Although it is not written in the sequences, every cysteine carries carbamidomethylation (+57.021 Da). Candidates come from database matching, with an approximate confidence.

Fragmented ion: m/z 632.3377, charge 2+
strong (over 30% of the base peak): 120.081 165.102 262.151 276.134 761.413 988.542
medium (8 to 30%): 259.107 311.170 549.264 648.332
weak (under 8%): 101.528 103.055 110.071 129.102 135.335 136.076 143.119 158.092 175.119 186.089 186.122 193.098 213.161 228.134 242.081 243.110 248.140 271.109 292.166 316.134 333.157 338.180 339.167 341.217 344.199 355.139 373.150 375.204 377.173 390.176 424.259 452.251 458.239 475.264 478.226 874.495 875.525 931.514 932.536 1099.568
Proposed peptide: FQGGIIVATDSR
Confidence: firm, 99%
Modified residues: none
Chemical formula: C55H90N16O18
Precursor error: -0.8 ppm
Cleavages seen: 10 of 11
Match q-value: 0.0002
Protein's organism: Verticillium dahliae
Assigned peaks: 120.081 is immonium F, 988.542 is y10+, 262.151 is y2+, 761.413 is y7+, 276.134 is b2+, 648.332 is y6+, 259.107 is b2-NH3+, 549.264 is y5+, 228.134 is GGI internal, 333.157 is b3+, 390.176 is b4+, 931.514 is y9+, 175.119 is y1+, 186.089 is QG internal, 478.226 is y4+, 874.495 is y8+, 341.217 is GGII internal, 158.092 is y1-NH3+, 243.110 is QGG internal, 377.173 is y3+, 248.140 is a2+, 373.150 is b4-NH3+, 213.161 is IV internal, 1099.568 is y11-NH3+, 316.134 is b3-NH3+

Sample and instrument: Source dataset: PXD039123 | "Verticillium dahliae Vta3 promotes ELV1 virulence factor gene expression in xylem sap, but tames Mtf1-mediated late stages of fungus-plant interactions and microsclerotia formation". The sample material stems from Verticillium dahliae JR2. Recorded for this sample: strain: JR2; material: mycelium; medium: potato dextrose medium; time: 5 days growth; extract: GFP-Trap pull-down eluate. Proteins were cut into peptides with trypsin. Spectrometer: Q Exactive HF. Note that fragments of known charge are reported as if singly charged.